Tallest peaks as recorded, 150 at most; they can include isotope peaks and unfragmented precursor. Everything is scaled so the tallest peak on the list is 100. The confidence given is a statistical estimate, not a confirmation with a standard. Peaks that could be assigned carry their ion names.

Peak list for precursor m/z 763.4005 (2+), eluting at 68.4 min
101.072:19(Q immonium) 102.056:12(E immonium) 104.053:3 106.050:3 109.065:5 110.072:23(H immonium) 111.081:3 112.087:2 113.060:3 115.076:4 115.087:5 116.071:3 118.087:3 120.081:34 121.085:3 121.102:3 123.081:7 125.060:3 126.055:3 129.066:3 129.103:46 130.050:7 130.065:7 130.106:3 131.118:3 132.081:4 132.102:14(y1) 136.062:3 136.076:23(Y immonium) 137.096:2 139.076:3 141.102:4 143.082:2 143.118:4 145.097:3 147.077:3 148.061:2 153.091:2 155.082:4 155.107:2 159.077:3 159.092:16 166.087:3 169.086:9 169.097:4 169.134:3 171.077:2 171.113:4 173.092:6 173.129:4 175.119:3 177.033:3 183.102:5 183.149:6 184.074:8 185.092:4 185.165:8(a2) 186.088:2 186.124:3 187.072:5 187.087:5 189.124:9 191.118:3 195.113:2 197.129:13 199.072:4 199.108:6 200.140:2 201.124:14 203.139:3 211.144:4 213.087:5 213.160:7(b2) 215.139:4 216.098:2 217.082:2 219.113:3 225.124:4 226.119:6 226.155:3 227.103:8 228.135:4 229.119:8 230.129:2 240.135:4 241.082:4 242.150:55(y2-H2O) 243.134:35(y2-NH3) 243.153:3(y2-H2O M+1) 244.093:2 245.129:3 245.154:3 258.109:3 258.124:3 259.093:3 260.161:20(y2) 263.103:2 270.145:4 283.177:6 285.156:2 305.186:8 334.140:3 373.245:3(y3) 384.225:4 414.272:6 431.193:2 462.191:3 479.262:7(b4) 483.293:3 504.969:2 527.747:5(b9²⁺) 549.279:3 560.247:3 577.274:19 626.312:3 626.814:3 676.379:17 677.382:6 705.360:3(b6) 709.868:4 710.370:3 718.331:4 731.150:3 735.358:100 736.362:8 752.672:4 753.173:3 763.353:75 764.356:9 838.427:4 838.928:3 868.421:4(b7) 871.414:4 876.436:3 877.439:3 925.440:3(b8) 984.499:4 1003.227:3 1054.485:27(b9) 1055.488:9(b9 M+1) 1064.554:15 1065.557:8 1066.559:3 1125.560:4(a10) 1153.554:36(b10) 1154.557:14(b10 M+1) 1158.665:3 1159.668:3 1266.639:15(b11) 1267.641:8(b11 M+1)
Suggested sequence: VIEHPEYGEVIQL
Confidence: 0.99
Modified residues: none | Precursor error: +2.6 ppm | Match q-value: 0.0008 | Neutral mass: 1524.786 Da

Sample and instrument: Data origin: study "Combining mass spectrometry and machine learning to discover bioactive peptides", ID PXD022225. The sample comes from Mus musculus. The sample: material: brain; strain: C57BL/KS; genotype: Lepr db/+; health: lean control; time: age 15 weeks. No protease was used to prepare these peptides. The experiment used HCD for fragmentation.